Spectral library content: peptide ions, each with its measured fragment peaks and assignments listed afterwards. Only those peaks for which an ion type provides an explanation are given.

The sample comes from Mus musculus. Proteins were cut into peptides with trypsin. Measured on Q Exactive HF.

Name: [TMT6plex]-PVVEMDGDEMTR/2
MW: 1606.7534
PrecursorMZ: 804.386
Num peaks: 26
102.056 84 imm E
104.054 60 imm M
112.087 57 imm R-NH3
158.093 103 y1-NH3+
175.119 346 y1+
230.171 999 cleaved tag
233.095 48 int(MT)
259.141 119 y2-NH3+
276.167 54 y2+
302.098 53 int(GDE)
398.297 206 a2+
407.208 116 y3+
426.292 272 b2+
497.366 58 a3+
525.360 146 b3+
536.251 475 y4+
654.404 212 b4+
708.300 493 y6+
785.442 50 b5+
823.328 44 y7+
900.473 124 b6+
954.368 84 y8+
1072.520 175 b8+
1083.409 49 y9+
1182.474 60 y10+
1201.563 69 b9+
Estimated probability: 0.99

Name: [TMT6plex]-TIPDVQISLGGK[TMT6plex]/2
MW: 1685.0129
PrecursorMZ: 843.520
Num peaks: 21
101.072 70 imm Q
213.088 179 int(PD)
230.171 999 cleaved tag
303.223 263 a1+
312.156 130 int(PDV)
331.218 940 b1+
376.276 168 y1+
416.308 270 a2+
426.292 92 b2-H2O+
433.298 126 y2+
440.215 184 int(PDVQ)
444.303 452 b2+
490.320 312 y3+
603.405 151 y4+
656.384 370 b4+
690.437 342 y5+
755.453 81 b5+
803.521 134 y6+
883.512 123 b6+
1030.648 87 y8+
1242.729 169 y10+
Estimated probability: 0.99

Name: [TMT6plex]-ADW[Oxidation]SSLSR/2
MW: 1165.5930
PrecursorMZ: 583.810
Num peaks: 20
112.087 84 imm R-NH3
158.093 220 y1-NH3+
175.119 475 y1+
230.171 999 cleaved tag
245.125 142 y2-NH3+
273.213 104 a1+
290.114 94 int(W[Oxidation]S)
301.208 102 b1+
318.109 84 int(DW[Oxidation])
416.235 483 b2+
618.309 134 b3+
677.346 67 a4+
687.330 102 b4-H2O+
705.343 196 b4+
733.365 64 y6-H2O+
751.375 412 y6+
764.381 155 a5+
774.358 148 b5-H2O+
792.374 238 b5+
866.400 88 y7+
Estimated probability: 0.90